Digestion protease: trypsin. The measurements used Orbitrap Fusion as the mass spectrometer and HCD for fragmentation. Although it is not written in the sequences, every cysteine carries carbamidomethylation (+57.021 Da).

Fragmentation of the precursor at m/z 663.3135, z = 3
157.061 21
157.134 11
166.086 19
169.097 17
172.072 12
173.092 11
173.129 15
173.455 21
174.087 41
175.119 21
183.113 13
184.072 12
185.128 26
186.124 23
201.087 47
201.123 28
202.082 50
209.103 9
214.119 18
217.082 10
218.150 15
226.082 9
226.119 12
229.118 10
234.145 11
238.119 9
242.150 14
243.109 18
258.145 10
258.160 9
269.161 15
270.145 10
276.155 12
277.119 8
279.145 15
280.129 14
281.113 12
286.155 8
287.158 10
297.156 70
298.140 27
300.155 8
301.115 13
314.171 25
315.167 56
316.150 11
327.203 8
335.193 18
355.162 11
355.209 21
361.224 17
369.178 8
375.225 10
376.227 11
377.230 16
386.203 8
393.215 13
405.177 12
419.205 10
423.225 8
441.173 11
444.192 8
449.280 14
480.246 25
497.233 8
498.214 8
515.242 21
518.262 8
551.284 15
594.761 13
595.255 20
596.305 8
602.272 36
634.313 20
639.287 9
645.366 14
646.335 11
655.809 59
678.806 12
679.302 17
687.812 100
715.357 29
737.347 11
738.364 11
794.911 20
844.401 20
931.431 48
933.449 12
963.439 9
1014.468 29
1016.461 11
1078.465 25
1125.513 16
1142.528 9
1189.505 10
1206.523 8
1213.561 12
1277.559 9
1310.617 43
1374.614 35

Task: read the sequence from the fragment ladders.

Precursor: m/z 663.3135; charge: 3+; neutral mass: 1986.919 Da.

From a start of water plus a proton (19.018), the y ions read from the C-terminal end:
y2 218.150: +199.132 = a gap, perhaps A + K
y3 355.209: +137.059 = H
y5 602.272: +247.063 = a gap, perhaps C(+57.02) + S
y6 715.357: +113.085 = L/I
y7 844.401: +129.044 = E
y8 931.431: +87.030 = S
y9 1078.465: +147.034 = M(+15.99)
y10 1206.523: +128.058 = Q
y11 1277.559: +71.036 = A
y12 1374.614: +97.055 = P
Interval from the last y ion to the full peptide (MH+): 613.31 = a stretch that the mass alone does not identify

The b ladder begins at 1.007 (a proton) and is read from the N-terminus:
b2 202.082: +201.075 = a gap, perhaps N + S
b3 315.167: +113.085 = L/I
b4 386.203: +71.036 = A
b5 515.242: +129.039 = E

b 515.242 plus y 1374.614 differs from the neutral mass plus two protons by 99.08 = V

Result: [gap 201.075]LAEVPAQM[Oxidation]SEL[gap 247.063]H[gap 199.132], incomplete where a mass is shown. L = Leu or Ile.

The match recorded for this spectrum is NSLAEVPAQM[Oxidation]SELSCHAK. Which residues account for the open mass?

NS weighs 201.075, for the gap of 201.075.
SC[Carbamidomethyl] weighs 247.063, for the gap of 247.063.
AK weighs 199.132, for the gap of 199.132.
The peptide's calculated mass is 1986.914 Da.

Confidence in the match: very strong, 99%
Ions assigned: 157.134 [internal-LA-CO], 169.097 [internal-PA], 173.092 [internal-AE-CO], 174.087 [a2], 184.072 [b2-H2O], 185.128 [internal-LA], 201.087 [internal-AE], 201.123 [y2-NH3], 202.082 [b2], 209.103 [internal-HA], 217.082 [internal-SE], 218.150 [y2], 229.118 [internal-EV], 297.156 [b3-H2O], 298.140 [b3-NH3], 300.155 [internal-AEV], 314.171 [internal-LAE], 315.167 [b3], 355.209 [y3], 369.178 [b4-NH3], 386.203 [b4], 444.192 [internal-PAQM[Oxidation]], 497.233 [b5-H2O], 498.214 [b5-NH3], 515.242 [b5], 594.761 [y10-H2O++], 595.255 [y10-NH3++], 596.305 [b6-H2O], 602.272 [y5], 639.287 [y11++], 655.809 [y12-CH4SO++], 678.806 [y12-H2O++], 679.302 [y12-NH3++], 687.812 [y12++], 715.357 [y6], 737.347 [y13++], 844.401 [y7], 931.431 [y8], 1014.468 [y9-CH4SO], 1078.465 [y9], 1142.528 [y10-CH4SO], 1189.505 [y10-NH3], 1206.523 [y10], 1213.561 [y11-CH4SO], 1277.559 [y11], 1310.617 [y12-CH4SO], 1374.614 [y12]